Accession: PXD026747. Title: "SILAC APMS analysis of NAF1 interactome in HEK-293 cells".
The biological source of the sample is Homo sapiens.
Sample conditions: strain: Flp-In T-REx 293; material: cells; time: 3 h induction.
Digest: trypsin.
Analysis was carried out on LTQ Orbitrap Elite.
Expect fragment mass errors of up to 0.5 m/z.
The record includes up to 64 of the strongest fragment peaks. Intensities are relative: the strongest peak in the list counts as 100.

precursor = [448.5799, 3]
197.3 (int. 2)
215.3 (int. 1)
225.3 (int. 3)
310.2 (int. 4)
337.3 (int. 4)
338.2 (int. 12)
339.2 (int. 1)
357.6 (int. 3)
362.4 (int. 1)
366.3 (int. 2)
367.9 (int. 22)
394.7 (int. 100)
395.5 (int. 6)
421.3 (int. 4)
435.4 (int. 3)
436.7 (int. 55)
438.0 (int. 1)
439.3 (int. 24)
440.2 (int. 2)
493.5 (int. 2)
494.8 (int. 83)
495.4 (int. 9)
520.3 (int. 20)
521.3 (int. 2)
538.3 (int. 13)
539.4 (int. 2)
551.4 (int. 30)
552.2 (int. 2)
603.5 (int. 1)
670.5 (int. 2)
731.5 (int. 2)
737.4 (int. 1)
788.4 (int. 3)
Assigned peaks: 337.3 (y2) | 731.5 (y5) | 366.3 (y5(2+)) | 788.4 (y6) | 394.7 (y6(2+)) | 494.8 (y8(2+)) | 551.4 (y9(2+)) | 367.9 (y9(3+)) | 435.4 (y7-H2O(2+)) | 225.3 (b2-H2O) | 338.2 (b3-H2O) | 439.3 (b4-H2O) | 538.3 (b5-H2O) | 440.2 (b4-H2O 13C) | 539.4 (b5-H2O 13C)
Sequences that fit:
  ELLTVGQEHWK(+4) 0.99
Monoisotopic mass: 1342.7183 Da; Mass error: -0.3 ppm; Matched intensity: 72%; Protein match: Sorting nexin-9 (SNX9, Q9Y5X1); Position in protein: 415-425; Taxon: Homo sapiens